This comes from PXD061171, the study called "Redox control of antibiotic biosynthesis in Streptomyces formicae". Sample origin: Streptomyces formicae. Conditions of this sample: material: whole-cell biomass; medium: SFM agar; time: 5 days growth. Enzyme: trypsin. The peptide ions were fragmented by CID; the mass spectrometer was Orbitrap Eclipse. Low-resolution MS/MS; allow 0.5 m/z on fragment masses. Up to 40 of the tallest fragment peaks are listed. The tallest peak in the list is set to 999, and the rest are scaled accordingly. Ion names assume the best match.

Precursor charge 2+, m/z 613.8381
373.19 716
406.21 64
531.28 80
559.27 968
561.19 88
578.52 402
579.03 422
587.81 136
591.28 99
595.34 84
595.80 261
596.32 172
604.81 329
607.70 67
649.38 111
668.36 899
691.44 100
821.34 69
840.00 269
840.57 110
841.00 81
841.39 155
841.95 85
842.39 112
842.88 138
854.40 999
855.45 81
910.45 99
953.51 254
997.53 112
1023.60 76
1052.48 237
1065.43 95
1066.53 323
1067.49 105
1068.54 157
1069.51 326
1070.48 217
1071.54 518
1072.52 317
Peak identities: 373.19 = y3 +VVR, 559.27 = y5 +AD, 821.34 = y7 +FD, 406.21 = b1 +(+304.21)-T, 668.36 = b3 +FD, 854.40 = b5 +AD, 953.51 = b6 +V, 1052.48 = b7 +V, 604.81 = prec-H2O^2, 855.45 = b5 M+1
Candidate sequences: {"(+304.21)-TFDADVVR": "95%"}
Molecular formula: C48[13C]7H88N12[15N]2O17; Theoretical neutral mass: 1225.6627 Da; Precursor error: -0.9 ppm; Bonds covered: 5 of 7; From protein: dTDP-4-dehydrorhamnose 3,5-epimerase (KY5_0148c, A0A291Q0Z2); Protein's organism: Streptomyces formicae; Measured neutral mass: 1225.662 Da; Order not fixed by the main ion series: F2-D3, A4-D5